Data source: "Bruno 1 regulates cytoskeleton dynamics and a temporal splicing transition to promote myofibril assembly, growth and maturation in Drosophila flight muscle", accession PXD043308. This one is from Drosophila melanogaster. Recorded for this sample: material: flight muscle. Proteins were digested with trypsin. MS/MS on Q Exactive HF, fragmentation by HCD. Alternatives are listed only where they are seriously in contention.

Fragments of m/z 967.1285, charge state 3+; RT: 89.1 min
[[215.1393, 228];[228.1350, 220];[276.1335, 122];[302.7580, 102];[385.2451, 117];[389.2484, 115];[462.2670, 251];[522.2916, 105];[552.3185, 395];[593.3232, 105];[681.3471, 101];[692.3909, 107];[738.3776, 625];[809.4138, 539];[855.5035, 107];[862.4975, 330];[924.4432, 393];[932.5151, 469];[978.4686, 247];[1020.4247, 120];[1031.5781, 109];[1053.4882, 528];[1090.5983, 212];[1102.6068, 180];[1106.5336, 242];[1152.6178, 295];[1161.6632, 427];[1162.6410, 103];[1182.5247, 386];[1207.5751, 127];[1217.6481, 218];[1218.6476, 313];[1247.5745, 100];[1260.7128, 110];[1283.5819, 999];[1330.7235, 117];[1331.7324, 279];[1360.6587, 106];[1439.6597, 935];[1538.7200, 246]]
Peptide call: MSMQDGIAWLNLVGVTEEDAGEYTLR picked at isotope +1 [90%]
Molecular formula: C125H196N32O43S2 | Bonds covered: 13 of 25 | Neutral mass: 2898.364 Da (M+1 peak)
Matched peaks:
  389.2484 y3 +TLR
  552.3185 y4 +Y
  681.3471 y5 +E
  738.3776 y6 +G
  809.4138 y7 +A
  924.4432 y8 +D
  1053.4882 y9 +E
  1182.5247 y10 +E
  1283.5819 y11 +T
  1439.6597 y13 +GV
  1538.7200 y14 +V
  1020.4247 b9
  1247.5745 b11 +LN
  1360.6587 b12 +L
  215.1393 int TL
  228.1350 int LN